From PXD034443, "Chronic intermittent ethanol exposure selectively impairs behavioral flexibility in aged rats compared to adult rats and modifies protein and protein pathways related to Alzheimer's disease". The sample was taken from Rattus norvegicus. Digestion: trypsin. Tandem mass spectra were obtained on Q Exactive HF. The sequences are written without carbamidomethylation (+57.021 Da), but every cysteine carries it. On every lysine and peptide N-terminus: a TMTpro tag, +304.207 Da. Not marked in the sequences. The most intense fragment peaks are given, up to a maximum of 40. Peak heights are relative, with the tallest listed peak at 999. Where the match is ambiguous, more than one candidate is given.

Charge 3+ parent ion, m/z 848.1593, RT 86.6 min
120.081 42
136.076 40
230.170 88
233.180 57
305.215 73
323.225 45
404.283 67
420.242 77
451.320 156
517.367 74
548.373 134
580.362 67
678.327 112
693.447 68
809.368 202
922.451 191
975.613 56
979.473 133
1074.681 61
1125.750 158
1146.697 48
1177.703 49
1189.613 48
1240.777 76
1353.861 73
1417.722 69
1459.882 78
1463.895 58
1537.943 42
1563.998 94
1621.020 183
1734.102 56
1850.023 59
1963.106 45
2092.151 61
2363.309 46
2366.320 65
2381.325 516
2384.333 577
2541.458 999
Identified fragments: y1 +K at 451.320, y2 +E at 580.362, y3 +L at 693.447, y4 +K at 1125.750, y5 +D at 1240.777, y6 +I at 1353.861, y8 +PI at 1563.998, y9 +G at 1621.020, y10 +I at 1734.102, b1 +D at 420.242, b3 +EE at 678.327, b4 +M at 809.368, b5 +I at 922.451, b6 +G at 979.473, b8 +PI at 1189.613, b10 +ID at 1417.722, b11 +K at 1850.023, b12 +L at 1963.106, b13 +E at 2092.151, tag ion at 305.215
What it could be:
1. DEEMIGPIIDKLEK | 99%
Calculated monoisotopic mass: 2541.4546 Da
Mass error: +0.6 ppm
Matched intensity: 39%
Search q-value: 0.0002
From protein: Obg-like ATPase 1 (Ola1, A0JPJ7)
Location: 156-169
Neutral mass: 2541.456 Da